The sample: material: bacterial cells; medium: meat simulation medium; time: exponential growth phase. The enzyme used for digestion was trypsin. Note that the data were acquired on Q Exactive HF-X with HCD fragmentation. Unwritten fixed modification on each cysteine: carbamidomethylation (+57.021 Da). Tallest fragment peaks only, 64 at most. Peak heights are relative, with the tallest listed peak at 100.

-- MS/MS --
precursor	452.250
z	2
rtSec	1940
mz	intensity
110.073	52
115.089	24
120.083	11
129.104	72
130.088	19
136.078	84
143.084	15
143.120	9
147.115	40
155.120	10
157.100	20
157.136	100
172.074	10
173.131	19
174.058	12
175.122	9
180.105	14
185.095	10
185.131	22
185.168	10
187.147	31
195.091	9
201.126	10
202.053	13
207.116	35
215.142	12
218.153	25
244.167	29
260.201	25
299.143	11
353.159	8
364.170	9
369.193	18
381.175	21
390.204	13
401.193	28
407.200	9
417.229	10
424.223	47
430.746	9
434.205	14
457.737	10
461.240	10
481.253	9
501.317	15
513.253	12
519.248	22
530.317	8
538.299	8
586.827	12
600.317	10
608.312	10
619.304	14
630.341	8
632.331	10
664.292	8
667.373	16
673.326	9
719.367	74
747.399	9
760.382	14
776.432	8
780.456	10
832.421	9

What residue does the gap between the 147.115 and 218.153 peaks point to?
The step is 71.038; alanine (A) has residue mass 71.037 and matches it.

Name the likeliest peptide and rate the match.
1) AISIEGN[Deamidated]AK (prob. 98%)

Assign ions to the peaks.
157.136 a2
719.367 y7
129.104 y1-H2O
147.115 y1
244.167 a3
218.153 y2
185.131 b2
519.248 y5
130.088 y1-NH3
390.204 y4
201.126 y2-NH3
632.331 y6

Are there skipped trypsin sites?
Missed cleavages: none.

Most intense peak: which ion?
The signal at m/z 157.136 is annotated a2: the first 2 residues (AI), charge 1+, minus CO.

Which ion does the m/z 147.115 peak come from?
The ion observed at m/z 147.115 is y1. It represents the last residue (K), charge 1+.

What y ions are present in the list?
y1, y2, y4, y5, y6 and y7.